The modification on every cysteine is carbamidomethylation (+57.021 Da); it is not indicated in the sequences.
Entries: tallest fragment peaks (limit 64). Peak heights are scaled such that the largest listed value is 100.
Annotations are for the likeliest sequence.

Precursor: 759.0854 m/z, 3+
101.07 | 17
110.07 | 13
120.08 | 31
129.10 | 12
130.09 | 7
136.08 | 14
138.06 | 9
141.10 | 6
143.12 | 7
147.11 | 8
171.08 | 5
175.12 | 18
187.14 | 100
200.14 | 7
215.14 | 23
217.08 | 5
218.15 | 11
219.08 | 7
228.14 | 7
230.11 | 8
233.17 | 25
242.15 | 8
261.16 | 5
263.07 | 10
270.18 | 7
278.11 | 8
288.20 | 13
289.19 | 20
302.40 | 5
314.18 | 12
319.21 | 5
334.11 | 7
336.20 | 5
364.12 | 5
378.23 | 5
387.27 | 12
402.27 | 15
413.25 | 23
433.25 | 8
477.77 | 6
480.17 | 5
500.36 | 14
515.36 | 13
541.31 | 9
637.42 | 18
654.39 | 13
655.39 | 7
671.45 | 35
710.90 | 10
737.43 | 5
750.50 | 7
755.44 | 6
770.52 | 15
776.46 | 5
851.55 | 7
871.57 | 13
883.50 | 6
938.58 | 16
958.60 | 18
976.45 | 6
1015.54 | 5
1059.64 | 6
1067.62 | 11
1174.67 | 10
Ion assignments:
147.11  y1+ +K
218.15  y2+ +A
289.19  y3+ +A
402.27  y4+ +L
515.36  y5+ +L
671.45  y7+ +GV
770.52  y8+ +V
871.57  y9+ +T
958.60  y10+ +S
1059.64  y11+ +T
1174.67  y12+ +D
314.18  b2+ +K(+114.04)A
413.25  b3+ +V
541.31  b4+ +Q
654.39  b5+ +L
755.44  b6+ +T
378.23  b6++
883.50  b7+ +Q
477.77  b8++ +A
129.10  y1-H2O+
130.09  y1-NH3+
200.14  y2-H2O+
737.43  b6-H2O+
433.25  b7-H2O++
270.18  int(GVL)
334.11  int(AM(+15.99)D)
364.12  int(M(+15.99)DT)
101.07  immonium Q
Putative peptide: K(+114.04)AVQLTQAM(+15.99)DTSTVGVLLAAK (0.99)
PTMs: a diglycine remnant of ubiquitin on K1 and oxidation on M9
Formula: C97H171N27O33S
Precursor error: +4.0 ppm
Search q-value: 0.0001
Source protein: Protein transport protein Sec31A (SEC31A, O94979)
Position in protein: 729-749
Species: Homo sapiens
Neutral mass: 2274.234 Da
Residues whose order the peaks leave open: K1-A2, G15-V16

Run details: Sample: Homo sapiens. The sample: strain: U2OS; material: cells; treatment: MG132 (proteasome inhibitor); dose: 10 µM; time: 4 h; medium: DMEM with 10% fetal bovine serum; extract: diGly (K-ε-GG) antibody enrichment; fraction: pool P2. Cleaved with trypsin. The instrument in this experiment was Q Exactive; ions were fragmented by HCD.